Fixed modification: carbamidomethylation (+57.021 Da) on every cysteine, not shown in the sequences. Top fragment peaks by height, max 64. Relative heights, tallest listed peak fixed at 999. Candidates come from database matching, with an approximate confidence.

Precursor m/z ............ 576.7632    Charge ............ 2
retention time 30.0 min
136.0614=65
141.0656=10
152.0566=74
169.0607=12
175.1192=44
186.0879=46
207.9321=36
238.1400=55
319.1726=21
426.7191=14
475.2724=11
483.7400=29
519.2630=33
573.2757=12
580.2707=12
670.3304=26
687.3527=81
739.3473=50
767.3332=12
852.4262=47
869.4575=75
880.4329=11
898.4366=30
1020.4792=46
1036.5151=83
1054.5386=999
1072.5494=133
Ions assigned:
175.12	y1
319.17	y3
475.27	y4
687.35	y6
186.09	b2
573.28	y5-17
670.33	y6-17
869.46	y8-98
169.06	b2-17
580.27	b6-98
880.43	b9-98
Likeliest peptide: ANLS[+79.9663]PDRGSR
How sure: very high
Modifications: phosphorylation on S4 | Calculated mass: 1151.5085 Da | Precursor mass error: +2.9 ppm | Intensity explained: 17% | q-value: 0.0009 | Stretches of unproven order: A1-N2, L3-S4, P5-D6, G8-S9

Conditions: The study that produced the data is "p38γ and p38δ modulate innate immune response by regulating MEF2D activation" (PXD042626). The specimen is from Mus musculus. Digestion was done with trypsin. Analysis was carried out on Q Exactive HF.